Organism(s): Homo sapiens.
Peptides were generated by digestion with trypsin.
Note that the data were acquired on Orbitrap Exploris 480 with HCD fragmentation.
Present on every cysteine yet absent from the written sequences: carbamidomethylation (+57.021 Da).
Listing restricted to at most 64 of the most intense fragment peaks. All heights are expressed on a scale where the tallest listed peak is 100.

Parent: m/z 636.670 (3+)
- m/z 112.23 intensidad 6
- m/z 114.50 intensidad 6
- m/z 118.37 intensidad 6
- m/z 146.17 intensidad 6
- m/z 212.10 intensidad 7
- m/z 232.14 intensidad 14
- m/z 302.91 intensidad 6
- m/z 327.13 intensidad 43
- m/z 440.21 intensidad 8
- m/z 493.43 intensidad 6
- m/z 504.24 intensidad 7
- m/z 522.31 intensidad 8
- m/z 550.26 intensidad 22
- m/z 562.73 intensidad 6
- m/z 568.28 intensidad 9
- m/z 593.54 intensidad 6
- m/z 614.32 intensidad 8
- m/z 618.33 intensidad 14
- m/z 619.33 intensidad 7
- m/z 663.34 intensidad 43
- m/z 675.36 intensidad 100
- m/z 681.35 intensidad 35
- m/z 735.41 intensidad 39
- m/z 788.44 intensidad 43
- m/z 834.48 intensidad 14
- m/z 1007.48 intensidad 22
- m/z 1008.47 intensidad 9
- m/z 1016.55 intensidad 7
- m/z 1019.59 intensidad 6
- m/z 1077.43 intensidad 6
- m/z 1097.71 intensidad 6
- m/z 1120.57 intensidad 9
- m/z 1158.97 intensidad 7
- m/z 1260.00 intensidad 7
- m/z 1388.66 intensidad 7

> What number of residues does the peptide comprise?
A total of 17 residues.

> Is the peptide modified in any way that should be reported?
No, none to report.

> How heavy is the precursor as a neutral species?
1906.988 Da, obtained as 3 × (m/z − 1.00728).

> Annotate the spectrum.
212.10 -> int PN; 232.14 -> y2; 327.13 -> int PND; 440.21 -> int IPND; 504.24 -> b9++; 550.26 -> b5-H2O; 568.28 -> b5; 614.32 -> y11++; 618.33 -> y5; 663.34 -> b6-H2O; 675.36 -> y6; 681.35 -> b6; 788.44 -> y7; 1007.48 -> b9; 1016.55 -> y9; 1120.57 -> b10

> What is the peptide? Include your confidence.
1. SHELTIPNDLIGCIIGR | 99%

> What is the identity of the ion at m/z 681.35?
m/z 681.35 is b6: the first 6 residues (SHELTI), charge 1+.